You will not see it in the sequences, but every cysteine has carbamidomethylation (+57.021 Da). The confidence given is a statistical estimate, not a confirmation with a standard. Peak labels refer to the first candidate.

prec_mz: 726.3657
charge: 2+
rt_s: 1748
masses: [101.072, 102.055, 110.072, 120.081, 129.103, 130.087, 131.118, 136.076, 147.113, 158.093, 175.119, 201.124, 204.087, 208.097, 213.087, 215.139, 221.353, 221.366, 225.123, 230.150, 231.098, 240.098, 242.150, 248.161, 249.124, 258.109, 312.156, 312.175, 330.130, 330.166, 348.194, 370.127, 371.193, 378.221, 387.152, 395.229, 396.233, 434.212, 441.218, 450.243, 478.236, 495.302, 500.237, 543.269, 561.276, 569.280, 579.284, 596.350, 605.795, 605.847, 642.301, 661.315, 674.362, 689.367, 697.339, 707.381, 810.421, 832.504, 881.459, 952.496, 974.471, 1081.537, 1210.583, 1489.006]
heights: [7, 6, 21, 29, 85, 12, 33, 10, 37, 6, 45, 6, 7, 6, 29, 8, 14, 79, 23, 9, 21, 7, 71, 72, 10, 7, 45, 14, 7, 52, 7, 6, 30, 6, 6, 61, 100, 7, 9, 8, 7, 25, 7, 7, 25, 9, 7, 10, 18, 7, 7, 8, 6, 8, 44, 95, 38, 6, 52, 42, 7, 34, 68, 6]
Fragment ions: 175.119 -> y(1)+, 312.175 -> y(2)+, 441.218 -> y(3)+, 569.280 -> y(4)+, 697.339 -> y(5)+, 810.421 -> y(6)+, 881.459 -> y(7)+, 952.496 -> y(8)+, 1081.537 -> y(9)+, 1210.583 -> y(10)+, 605.795 -> y(10)++, 242.150 -> b(2)+, 371.193 -> b(3)+, 500.237 -> b(4)+, 158.093 -> y(1)-NH3+, 661.315 -> y(11)-NH3++, 225.123 -> b(2)-NH3+, 330.130 -> internal EEA, 387.152 -> internal QEE, 101.072 -> imm. Q, 102.055 -> imm. E, 110.072 -> imm. H
Potential peptides:
#1 LQEEAAIQQEHR | 0.99
Calculated mass: 1450.7165 Da
Error: +0.3 ppm
Matched intensity: 36%
Stretches of unproven order: L1-Q2

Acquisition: Organism of origin: Homo sapiens. Conditions of this sample: material: bladder tissue; method: LC-MS/MS, Q Exactive HF. Fragmentation method: HCD.